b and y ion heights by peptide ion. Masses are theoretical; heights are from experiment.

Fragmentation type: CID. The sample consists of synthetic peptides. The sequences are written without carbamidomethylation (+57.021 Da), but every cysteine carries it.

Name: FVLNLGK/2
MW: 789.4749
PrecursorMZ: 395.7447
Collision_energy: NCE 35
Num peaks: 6
247.144 33 b2
360.228 2 b3
431.261 6 y4
544.345 100 y5
643.414 4 y6
644.377 1 b6

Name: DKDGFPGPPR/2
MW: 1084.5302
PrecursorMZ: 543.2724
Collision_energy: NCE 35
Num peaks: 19
175.119 6 y1
244.129 8 b2
272.172 2 y2
359.156 15 b3
369.224 6 y3
407.690 1 b8^2+
416.178 2 b4
426.246 5 y4
456.217 2 b9^2+
485.759 29 y9^2+
523.299 100 y5
563.246 33 b5
660.299 3 b6
670.367 8 y6
717.320 3 b7
727.389 30 y7
814.373 1 b8
842.416 37 y8
911.426 13 b9

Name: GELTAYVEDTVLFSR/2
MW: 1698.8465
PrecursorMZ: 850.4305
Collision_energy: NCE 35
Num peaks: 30
262.151 7 y2
300.155 2 b3
401.203 7 b4
409.219 36 y3
419.227 3 y7^2+
472.240 23 b5
522.303 67 y4
533.282 3 y9^2+
614.814 4 y10^2+
621.372 20 y5
635.304 21 b6
650.333 5 y11^2+
700.856 10 y12^2+
722.420 66 y6
734.372 35 b7
757.398 34 y13^2+
821.920 16 y14^2+
837.446 46 y7
863.415 7 b8
966.489 95 y8
978.441 60 b9
1065.557 77 y9
1079.489 10 b10
1178.558 35 b11
1228.621 100 y10
1291.642 39 b12
1299.658 27 y11
1400.706 10 y12
1438.710 31 b13
1525.742 10 b14

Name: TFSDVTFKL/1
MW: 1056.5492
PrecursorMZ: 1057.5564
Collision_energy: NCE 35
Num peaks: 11
407.265 26 y3
451.182 42 b4
508.313 89 y4
550.251 47 b5
607.381 79 y5
651.298 47 b6
722.408 37 y6
798.367 100 b7
809.440 53 y7
926.462 95 b8
956.509 11 y8

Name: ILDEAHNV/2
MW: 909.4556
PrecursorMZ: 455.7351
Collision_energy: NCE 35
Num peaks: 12
227.175 26 b2
342.202 6 b3
369.188 2 y3
397.196 4 b7^2+
399.193 1 y7^2+
440.225 7 y4
471.245 2 b4
569.268 7 y5
679.341 2 b6
684.295 100 y6
793.384 2 b7
797.379 9 y7

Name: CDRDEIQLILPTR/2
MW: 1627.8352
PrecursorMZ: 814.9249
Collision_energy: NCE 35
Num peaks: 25
276.065 2 b2
356.739 2 y6^2+
373.219 14 y3
432.166 3 b3
459.193 3 b7^2+
486.303 15 y4
515.735 4 b8^2+
547.193 17 b4
572.277 3 b9^2+
599.388 9 y5
676.236 11 b5
677.345 100 b11^2+
712.472 9 y6
727.869 2 b12^2+
734.910 2 y12^2+
789.320 5 b6
840.530 10 y7
917.378 5 b7
953.614 20 y8
1030.462 8 b8
1082.657 21 y9
1143.546 13 b9
1197.684 10 y10
1256.630 19 b10
1454.731 4 b12

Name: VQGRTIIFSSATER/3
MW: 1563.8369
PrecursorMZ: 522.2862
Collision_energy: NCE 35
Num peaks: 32
175.119 4 y1
228.134 10 b2
282.143 2 y5^2+
304.162 6 y2
325.659 9 y6^2+
328.198 12 b6^2+
384.740 41 b7^2+
399.193 30 y7^2+
405.209 36 y3
441.257 3 b4
455.735 8 y8^2+
458.274 31 b8^2+
476.246 41 y4
501.790 41 b9^2+
512.277 2 y9^2+
542.305 3 b5
545.306 20 b10^2+
562.801 3 y10^2+
563.278 61 y5
580.825 11 b11^2+
631.349 5 b12^2+
640.852 3 y11^2+
650.310 78 y6
655.389 25 b6
669.362 100 y12^2+
695.870 2 b13^2+
733.392 16 y13^2+
768.473 46 b7
797.379 51 y7
910.463 5 y8
915.541 11 b8
1002.573 2 b9

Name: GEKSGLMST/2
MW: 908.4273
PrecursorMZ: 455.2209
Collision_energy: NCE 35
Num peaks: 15
187.071 21 b2
201.603 1 b4^2+
207.098 38 y2
315.166 12 b3
338.138 25 y3
352.176 1 b7^2+
395.692 35 b8^2+
402.198 7 b4
426.710 1 y8^2+
508.244 4 y5
572.304 43 b6
595.276 32 y6
703.344 100 b7
723.371 56 y7
790.376 56 b8

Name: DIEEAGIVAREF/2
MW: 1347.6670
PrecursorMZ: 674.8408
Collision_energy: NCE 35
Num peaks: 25
229.118 3 b2
295.129 7 y2
358.161 5 b3
431.743 1 y8^2+
451.230 37 y3
487.203 8 b4
496.264 2 y9^2+
522.267 51 y4
527.780 21 b10^2+
558.241 21 b5
560.785 14 y10^2+
592.301 100 b11^2+
615.262 17 b6
617.327 7 y11^2+
621.336 65 y5
728.346 41 b7
734.420 10 y6
791.441 40 y7
827.415 43 b8
862.478 17 y8
898.452 38 b9
991.521 9 y9
1054.553 49 b10
1120.563 6 y10
1183.595 29 b11

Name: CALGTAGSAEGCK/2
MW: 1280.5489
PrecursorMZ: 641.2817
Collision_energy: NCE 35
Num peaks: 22
232.075 19 b2
307.143 2 y2
345.159 57 b3
364.165 16 y3
402.181 8 b4
469.206 2 y10^2+
493.208 13 y4
503.228 13 b5
525.748 16 y11^2+
561.266 3 y12^2+
564.245 13 y5
574.265 16 b6
651.277 13 y6
708.298 75 y7
718.319 2 b8
779.335 57 y8
789.356 3 b9
880.383 33 y9
918.399 10 b10
937.404 100 y10
1050.488 49 y11
1135.451 6 b12

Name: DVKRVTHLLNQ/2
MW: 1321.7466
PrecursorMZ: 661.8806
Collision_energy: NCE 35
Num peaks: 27
261.119 24 y2
299.687 1 b5^2+
312.677 2 y5^2+
343.198 2 b3
363.201 1 y6^2+
374.203 25 y3
412.735 2 y7^2+
418.741 4 b7^2+
475.283 29 b8^2+
487.287 9 y4
490.785 3 y8^2+
499.299 8 b4
531.825 50 b9^2+
554.833 13 y9^2+
588.846 100 b10^2+
598.367 27 b5
604.367 66 y10^2+
624.346 25 y5
699.415 17 b6
725.394 8 y6
824.462 5 y7
836.474 35 b7
949.558 47 b8
980.564 7 y8
1062.642 51 b9
1108.659 2 y9
1176.685 15 b10

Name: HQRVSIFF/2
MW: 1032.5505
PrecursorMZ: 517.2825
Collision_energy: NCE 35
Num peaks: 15
166.086 8 y1
261.151 2 b4^2+
266.125 5 b2
304.667 6 b5^2+
313.155 30 y2
361.209 28 b6^2+
422.226 6 b3
426.239 6 y3
434.743 100 b7^2+
608.326 6 b5
612.339 1 y5
721.410 47 b6
768.440 19 y6
868.479 16 b7
896.499 25 y7